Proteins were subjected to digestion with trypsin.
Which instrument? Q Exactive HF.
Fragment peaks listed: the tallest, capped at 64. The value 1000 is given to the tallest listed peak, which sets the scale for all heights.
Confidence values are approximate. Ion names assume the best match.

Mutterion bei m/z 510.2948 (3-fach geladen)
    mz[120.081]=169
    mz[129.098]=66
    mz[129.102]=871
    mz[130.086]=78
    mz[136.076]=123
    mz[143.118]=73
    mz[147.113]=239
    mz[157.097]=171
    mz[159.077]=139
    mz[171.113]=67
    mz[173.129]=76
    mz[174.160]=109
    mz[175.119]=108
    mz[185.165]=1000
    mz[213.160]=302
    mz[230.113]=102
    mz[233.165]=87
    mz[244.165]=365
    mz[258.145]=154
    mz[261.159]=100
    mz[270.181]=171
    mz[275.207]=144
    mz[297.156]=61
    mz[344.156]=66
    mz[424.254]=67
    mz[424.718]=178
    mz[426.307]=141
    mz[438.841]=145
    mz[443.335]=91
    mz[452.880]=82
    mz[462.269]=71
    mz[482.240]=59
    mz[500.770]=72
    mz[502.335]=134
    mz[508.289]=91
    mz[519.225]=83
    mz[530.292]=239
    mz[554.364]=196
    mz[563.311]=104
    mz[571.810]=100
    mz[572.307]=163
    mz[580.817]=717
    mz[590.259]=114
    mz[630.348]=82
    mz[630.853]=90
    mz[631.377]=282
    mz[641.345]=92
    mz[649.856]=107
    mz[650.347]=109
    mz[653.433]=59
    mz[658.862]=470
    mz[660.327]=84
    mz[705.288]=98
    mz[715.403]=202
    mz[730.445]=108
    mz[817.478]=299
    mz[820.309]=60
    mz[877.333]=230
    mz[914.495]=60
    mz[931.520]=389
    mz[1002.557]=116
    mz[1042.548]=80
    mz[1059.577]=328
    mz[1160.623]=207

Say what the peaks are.
a2 185.165; y1-H2O 129.102; y11^2 580.817; y13^2 658.862; y8 931.520; y10 1059.577; b2 213.160; y7 817.478; y5 631.377; y1 147.113; y10^2 530.292; y11 1160.623; y14^2 715.403; b3 270.181; internal GV 157.097; y11-NH3^2 572.307; internal GVT 258.145; y2 275.207; internal TG 159.077; y4 502.335; y9 1002.557; y13-NH3^2 650.347; y6 730.445; y13-H2O^2 649.856; internal TGA 230.113; y11-H2O^2 571.810; y12^2 isotope 630.853; y12^2 630.348; y10-NH3 1042.548; y1-NH3 130.086; internal LG-CO 143.118; internal LG 171.113; internal TGAN 344.156; y8-NH3 914.495

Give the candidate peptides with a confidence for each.
VLGVTGANSVENIKK (0.99)

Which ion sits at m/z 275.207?
The identity of the m/z 275.207 peak is y2: the last 2 residues (KK), charge 1+.

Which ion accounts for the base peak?
It is a2 at m/z 185.165: the first 2 residues (VL), charge 1+, minus CO.

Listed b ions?
b2 and b3.